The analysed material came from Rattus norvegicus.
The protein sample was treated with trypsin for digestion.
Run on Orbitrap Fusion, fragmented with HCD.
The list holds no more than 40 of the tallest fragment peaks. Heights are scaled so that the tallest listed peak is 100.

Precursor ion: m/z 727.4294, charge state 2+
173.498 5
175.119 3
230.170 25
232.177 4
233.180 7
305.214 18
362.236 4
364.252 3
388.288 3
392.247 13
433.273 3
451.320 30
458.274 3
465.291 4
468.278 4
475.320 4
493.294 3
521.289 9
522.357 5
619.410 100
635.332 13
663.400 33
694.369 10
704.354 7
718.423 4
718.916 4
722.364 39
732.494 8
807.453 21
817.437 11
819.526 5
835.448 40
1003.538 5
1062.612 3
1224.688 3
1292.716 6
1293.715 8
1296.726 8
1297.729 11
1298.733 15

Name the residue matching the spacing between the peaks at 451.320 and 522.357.
That is a gap of 71.037, so it matches alanine (A) (residue mass 71.037).

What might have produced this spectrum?
1. (+304.21)-SENSLPAK(+304.21): 0.99

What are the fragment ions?
451.320 (y1) | 522.357 (y2) | 619.410 (y3) | 732.494 (y4) | 819.526 (y5) | 1062.612 (y7) | 392.247 (b1) | 521.289 (b2) | 635.332 (b3) | 722.364 (b4) | 835.448 (b5) | 1003.538 (b7) | 704.354 (b4-H2O) | 817.437 (b5-H2O) | 364.252 (a1) | 493.294 (a2) | 694.369 (a4) | 807.453 (a5) | 718.423 (precursor-H2O++) | 718.916 (precursor-NH3++) | 305.214 (whole tag)

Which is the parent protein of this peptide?
GRB10 interacting GYF protein 2 (Gigyf2, A0A096MKC0), residues 415 to 422.

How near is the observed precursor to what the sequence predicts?
The calculated value is m/z 727.4289, and the resulting error is +0.6 ppm.

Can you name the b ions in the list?
b1, b2, b3, b4, b5 and b7.

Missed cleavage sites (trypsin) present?
No site was missed.